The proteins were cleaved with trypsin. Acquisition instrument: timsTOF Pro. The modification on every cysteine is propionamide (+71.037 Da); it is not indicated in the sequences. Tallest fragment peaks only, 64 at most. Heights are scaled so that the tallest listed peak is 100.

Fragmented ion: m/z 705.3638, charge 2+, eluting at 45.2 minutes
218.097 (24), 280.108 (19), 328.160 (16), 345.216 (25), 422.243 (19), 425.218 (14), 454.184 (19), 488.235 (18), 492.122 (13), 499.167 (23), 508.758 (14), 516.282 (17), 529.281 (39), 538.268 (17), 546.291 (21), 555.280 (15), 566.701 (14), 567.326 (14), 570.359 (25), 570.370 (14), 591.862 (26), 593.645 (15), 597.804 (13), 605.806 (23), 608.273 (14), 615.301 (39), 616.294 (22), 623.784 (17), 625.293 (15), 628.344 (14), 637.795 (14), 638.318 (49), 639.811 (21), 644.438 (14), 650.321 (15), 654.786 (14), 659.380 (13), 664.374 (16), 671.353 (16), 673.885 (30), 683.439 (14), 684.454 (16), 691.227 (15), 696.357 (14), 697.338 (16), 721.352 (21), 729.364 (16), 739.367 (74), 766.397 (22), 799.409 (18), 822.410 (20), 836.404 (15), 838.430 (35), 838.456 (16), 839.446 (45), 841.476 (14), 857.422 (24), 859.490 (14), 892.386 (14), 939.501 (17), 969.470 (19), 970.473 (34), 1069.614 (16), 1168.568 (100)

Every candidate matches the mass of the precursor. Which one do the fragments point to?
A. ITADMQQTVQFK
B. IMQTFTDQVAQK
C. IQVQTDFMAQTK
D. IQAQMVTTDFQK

(D)
The number of matched b and y ions is 1 for A, 0 for B, 1 for C and 7 for D.

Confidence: secure
Peak assignments: 328.16 = internal-QAQ, 422.24 = y3, 638.32 = y5, 639.81 = y11-H2O(2+), 671.35 = b6, 696.36 = precursor-H2O(2+), 721.35 = y6-H2O, 739.37 = y6, 838.43 = y7, 969.47 = y8, 970.47 = b9-H2O, 1168.57 = y10